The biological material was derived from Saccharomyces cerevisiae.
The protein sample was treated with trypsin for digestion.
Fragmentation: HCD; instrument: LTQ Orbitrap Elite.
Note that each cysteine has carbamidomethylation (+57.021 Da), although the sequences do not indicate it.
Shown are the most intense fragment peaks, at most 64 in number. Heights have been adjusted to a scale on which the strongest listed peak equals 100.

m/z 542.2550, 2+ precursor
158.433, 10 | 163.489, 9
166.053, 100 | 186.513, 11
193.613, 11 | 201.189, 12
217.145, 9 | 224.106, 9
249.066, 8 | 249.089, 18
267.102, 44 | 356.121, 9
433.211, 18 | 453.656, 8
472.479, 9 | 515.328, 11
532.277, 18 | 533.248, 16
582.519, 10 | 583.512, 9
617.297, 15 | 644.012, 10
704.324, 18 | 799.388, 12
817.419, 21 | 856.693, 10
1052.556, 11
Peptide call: SPTFVGDLTM[Oxidation]
Posterior probability: 99%
Mods: oxidation on M10
Formula: C47H74N10O17S
Monoisotopic mass: 1082.4954 Da
Precursor mass error: +0.0 ppm
Backbone bonds with an ion: 5 of 9
Organism: Saccharomyces cerevisiae
Observed mass: 1082.495 Da
Order not shown by the fragments: S1-F4, G6-D7
Marked peaks: 166.053 [y1], 249.089 [y2-H2O], 267.102 [y2], 433.211 [b4], 532.277 [b5], 533.248 [precursor-H2O++], 617.297 [PTFVGD internal], 704.324 [b7], 817.419 [b8]